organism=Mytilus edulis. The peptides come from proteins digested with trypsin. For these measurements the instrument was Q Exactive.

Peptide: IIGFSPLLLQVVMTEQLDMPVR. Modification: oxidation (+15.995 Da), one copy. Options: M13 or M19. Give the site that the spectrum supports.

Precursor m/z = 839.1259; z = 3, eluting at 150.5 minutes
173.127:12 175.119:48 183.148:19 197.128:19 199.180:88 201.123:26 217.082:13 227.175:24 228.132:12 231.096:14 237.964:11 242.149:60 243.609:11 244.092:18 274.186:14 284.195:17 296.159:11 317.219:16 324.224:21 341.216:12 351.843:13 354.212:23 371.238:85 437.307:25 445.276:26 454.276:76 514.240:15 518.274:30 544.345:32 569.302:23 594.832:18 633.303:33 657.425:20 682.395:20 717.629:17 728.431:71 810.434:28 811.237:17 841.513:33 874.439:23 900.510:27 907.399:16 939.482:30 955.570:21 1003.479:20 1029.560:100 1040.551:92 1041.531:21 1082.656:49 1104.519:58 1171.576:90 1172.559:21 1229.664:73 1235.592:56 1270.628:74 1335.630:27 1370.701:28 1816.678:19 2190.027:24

A fit to y4 at 518.274, y5 at 633.303 and y9 at 1104.519 is obtained with M19 and not with M13. Site = M19; peptide = IIGFSPLLLQVVMTEQLDM(+15.99)PVR.

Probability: 99%
Ions assigned:
175.119 y1
199.180 a2
227.175 b2
274.186 y2
284.195 b3
324.224 internal-PLL
341.216 internal-LQV
354.212 y3-NH3
371.238 y3
437.307 internal-PLLL
454.276 y4-CH4SO
518.274 y4
569.302 y5-CH4SO
633.303 y5
728.431 b7
841.513 b8
874.439 y7
939.482 y8-CH4SO
1003.479 y8
1082.656 b10
1104.519 y9
1171.576 y10-CH4SO